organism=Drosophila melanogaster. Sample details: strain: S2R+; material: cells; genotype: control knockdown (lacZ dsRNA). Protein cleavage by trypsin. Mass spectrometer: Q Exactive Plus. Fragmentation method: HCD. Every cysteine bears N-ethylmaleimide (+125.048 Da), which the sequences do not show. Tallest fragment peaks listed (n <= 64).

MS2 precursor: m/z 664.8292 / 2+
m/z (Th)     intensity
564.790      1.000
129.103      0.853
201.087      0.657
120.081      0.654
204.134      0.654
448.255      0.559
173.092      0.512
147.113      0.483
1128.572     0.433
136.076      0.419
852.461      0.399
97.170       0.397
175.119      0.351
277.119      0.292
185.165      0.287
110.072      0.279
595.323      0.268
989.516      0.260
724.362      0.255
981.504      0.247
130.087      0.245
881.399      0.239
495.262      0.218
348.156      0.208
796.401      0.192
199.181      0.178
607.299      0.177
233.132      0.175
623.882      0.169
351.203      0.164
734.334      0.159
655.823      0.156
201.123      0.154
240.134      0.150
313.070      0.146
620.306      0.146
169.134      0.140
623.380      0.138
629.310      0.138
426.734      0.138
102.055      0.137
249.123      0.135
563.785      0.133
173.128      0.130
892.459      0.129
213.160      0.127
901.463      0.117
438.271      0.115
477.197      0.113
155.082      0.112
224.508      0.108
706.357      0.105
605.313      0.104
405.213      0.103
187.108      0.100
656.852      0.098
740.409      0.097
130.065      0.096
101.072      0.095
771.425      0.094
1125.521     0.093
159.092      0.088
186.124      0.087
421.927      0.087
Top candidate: AEFEKEFPFGK, near certain, 99%
Mods: none; Formula: C64H89N13O18; Monoisotopic mass: 1327.6449 Da; Precursor error: -0.8 ppm; Intensity explained: 64%; Species: Drosophila melanogaster; Order not shown by the fragments: none
Marked peaks:
- y9^2, 564.790
- y1-18, 129.103
- b2, 201.087
- F immonium, 120.081
- y2, 204.134
- y4, 448.255
- a2, 173.092
- y1, 147.113
- y9, 1128.572
- y7, 852.461
- internal-EF, 277.119
- y5, 595.323
- y6, 724.362
- y8, 981.504
- y1-17, 130.087
- b7, 881.399
- b3, 348.156
- y3, 351.203
- b6, 734.334
- p-18^2, 655.823
- y10-18^2, 620.306
- y10^2, 629.310
- y7^2, 426.734
- E immonium, 102.055
- internal-EF-28, 249.123
- b4, 477.197
- y6-18, 706.357
- internal-FEK, 405.213
- y2-17, 187.108
- b9, 1125.521
- y2-18, 186.124